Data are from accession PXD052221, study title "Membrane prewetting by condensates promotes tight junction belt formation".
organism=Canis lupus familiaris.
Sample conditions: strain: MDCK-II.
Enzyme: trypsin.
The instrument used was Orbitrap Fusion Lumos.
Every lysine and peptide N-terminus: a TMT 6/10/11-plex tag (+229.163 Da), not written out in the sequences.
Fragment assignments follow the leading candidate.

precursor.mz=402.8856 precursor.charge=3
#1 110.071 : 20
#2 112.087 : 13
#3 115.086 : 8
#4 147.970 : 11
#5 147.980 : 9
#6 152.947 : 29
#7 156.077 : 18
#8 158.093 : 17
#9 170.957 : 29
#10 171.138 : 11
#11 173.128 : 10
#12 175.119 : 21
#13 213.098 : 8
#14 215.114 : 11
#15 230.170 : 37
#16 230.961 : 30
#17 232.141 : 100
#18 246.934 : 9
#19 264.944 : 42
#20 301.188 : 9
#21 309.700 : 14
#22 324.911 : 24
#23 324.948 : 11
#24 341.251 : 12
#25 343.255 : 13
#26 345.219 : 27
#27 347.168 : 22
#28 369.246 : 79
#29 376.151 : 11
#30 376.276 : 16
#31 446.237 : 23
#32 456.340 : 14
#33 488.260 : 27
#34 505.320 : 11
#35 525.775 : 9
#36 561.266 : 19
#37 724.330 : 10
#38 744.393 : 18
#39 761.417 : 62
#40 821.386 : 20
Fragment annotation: y(1) +R = 175.119, y(2) +G = 232.141, y(3) +D = 347.168, y(4) +V = 446.237, y(5) +D = 561.266, y(6) +Y = 724.330, y(7) +P = 821.386, b(4) = 761.417, b(6)(2+) +VD = 488.260, y(1)-17 = 158.093, y(2)-17 = 215.114, b(4)-17 = 744.393, int PYD = 376.151, immonium R-17 = 112.087, whole tag = 230.170
Top candidate: RPYDVDGR [99%]
Modifications: only the fixed ones
Calculated mass: 1205.6356 Da
Source protein: Scaffold attachment factor B (SAFB, A0A8C0PCU5)
Precursor neutral mass: 1205.635 Da